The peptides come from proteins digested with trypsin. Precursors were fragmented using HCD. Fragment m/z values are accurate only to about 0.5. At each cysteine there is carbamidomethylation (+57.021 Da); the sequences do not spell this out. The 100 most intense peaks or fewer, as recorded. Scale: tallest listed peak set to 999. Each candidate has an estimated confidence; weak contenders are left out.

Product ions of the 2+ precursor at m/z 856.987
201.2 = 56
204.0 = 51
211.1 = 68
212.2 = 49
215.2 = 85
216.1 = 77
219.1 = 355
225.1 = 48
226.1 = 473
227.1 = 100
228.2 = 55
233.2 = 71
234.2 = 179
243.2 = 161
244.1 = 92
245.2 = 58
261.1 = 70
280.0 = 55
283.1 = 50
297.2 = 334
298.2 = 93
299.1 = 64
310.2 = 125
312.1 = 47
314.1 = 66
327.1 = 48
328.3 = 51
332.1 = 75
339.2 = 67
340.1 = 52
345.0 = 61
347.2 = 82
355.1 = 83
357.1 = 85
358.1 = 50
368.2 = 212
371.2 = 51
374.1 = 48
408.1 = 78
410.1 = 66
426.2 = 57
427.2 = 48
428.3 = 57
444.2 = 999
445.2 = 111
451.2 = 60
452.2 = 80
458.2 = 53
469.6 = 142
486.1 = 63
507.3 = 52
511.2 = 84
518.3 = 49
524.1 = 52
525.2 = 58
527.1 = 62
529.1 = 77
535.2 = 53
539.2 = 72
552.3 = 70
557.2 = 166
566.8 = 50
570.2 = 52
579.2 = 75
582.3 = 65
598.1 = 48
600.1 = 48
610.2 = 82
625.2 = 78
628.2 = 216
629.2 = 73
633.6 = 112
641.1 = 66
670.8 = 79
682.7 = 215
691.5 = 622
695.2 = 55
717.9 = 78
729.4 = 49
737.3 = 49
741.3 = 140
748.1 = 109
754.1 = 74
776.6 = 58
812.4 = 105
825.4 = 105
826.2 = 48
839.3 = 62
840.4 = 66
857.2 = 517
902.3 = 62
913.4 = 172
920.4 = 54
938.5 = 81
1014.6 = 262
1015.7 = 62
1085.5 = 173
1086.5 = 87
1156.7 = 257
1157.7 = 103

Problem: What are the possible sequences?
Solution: SMLPQAATTAIALPLSK
Conf.: 99%
Other contenders: none found

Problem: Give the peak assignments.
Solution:
219.1	b2+
234.2	y2+
314.1	b3-H2O+
332.1	b3+
347.2	y3+
426.2	y4-H2O+
444.2	y4+
445.2	y4+ 13C
529.1	a5+
557.2	b5+ or y5+
610.2	b6-H2O+
628.2	b6+ or y6+
691.5	y14++
741.3	y7+
748.1	y15++
812.4	y8+
913.4	y9+
1014.6	y10+
1015.7	y10+ 13C
1085.5	b11+ or y11+
1156.7	y12+
1157.7	y12+ 13C